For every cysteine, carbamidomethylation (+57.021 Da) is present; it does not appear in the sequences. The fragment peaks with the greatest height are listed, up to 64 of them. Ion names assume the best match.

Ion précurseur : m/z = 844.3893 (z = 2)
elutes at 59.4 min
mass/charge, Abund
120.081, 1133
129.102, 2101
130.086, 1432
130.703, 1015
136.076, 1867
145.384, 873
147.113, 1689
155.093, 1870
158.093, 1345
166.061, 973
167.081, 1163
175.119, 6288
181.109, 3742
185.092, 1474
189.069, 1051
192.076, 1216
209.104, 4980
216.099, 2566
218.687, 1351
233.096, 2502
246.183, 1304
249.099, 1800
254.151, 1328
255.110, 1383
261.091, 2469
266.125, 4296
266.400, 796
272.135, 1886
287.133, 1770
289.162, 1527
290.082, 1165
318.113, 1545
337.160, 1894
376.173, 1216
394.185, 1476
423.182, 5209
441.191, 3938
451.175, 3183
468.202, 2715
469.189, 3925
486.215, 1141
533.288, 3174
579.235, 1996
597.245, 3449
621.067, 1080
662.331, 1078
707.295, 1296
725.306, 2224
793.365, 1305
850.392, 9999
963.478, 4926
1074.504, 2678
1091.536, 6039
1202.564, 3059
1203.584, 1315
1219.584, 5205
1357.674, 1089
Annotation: y1-NH3 at 158.093, y1 at 175.119, internal AH-CO at 181.109, internal GM at 189.069, internal AH at 209.104, a2 at 233.096, b2 at 261.091, internal HQ at 266.125, y2-NH3 at 272.135, y2 at 289.162, internal GME at 318.113, internal AHQ at 337.160, internal HQQ at 394.185, a4 at 441.191, b4-H2O at 451.175, internal MAHQ at 468.202, b4 at 469.189, y4 at 533.288, b5-H2O at 579.235, b5 at 597.245, y5 at 662.331, b6-H2O at 707.295, b6 at 725.306, y6 at 793.365, y7 at 850.392, y8 at 963.478, y9-NH3 at 1074.504, y9 at 1091.536, y10-NH3 at 1202.564, y10 at 1219.584
What it could be: {"EMAHQQIGMEMLNR": 0.99}
Modifications: none
Monoisotopic mass: 1686.7640 Da
Matched intensity: 70%
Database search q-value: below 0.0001
Protein match: Translation initiation factor IF-3 (infC, B4ETK7)
Protein positions: 134-147

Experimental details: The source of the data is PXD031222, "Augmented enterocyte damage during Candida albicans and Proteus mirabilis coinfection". Organisms in this study: Candida albicans and Proteus mirabilis HI4320. The peptides result from digestion with trypsin. Data acquired on Q Exactive HF.